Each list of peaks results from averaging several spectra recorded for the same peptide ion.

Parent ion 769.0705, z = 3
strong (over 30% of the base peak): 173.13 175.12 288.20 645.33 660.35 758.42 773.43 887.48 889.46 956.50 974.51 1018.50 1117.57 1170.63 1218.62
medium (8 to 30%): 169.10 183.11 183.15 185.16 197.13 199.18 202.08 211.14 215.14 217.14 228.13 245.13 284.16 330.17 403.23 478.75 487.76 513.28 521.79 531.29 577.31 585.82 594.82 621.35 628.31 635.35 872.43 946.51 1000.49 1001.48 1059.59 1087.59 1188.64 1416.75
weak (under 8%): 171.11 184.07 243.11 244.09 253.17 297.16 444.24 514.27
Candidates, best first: {"LRQDFLNSLTVEMLNQDLR": 0.99}
Modified residues: none | Chemical formula: C99H165N29O32S | Calculated monoisotopic mass: 2304.1896 Da | Share of listed intensity explained: 87% | Cleavages seen: 15 of 18 | Taxon: Escherichia coli | Order taken from the database: L1-D4
Peak identities: 175.12 = y1+, 184.07 = internal NS-H2O, 197.13 = internal LT-H2O, 202.08 = internal NS, 215.14 = internal LT, 217.14 = internal ML-CO, 228.13 = internal LN, 243.11 = internal NQ, 244.09 = internal QD, 245.13 = internal ML, 253.17 = b2-NH3+, 288.20 = y2+, 330.17 = internal TVE, 403.23 = y3+, 444.24 = b7++, 478.75 = b8-H2O++, 487.76 = b8++, 513.28 = b4+, 531.29 = y4+, 585.82 = b10-H2O++, 594.82 = b10++, 628.31 = y5-NH3+, 635.35 = b11-H2O++, 645.33 = y5+, 660.35 = b5+, 758.42 = y6+, 773.43 = b6+, 872.43 = y7-NH3+, 887.48 = b7+, 889.46 = y7+, 946.51 = a8+, 956.50 = b8-H2O+, 974.51 = b8+, 1000.49 = y8-H2O+, 1001.48 = y8-NH3+, 1018.50 = y8+, 1059.59 = a9+, 1087.59 = b9+, 1117.57 = y9+, 1170.63 = b10-H2O+, 1188.64 = b10+, 1218.62 = y10+, 1416.75 = b12+

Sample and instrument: organism=Escherichia coli. The experiment used HCD for fragmentation.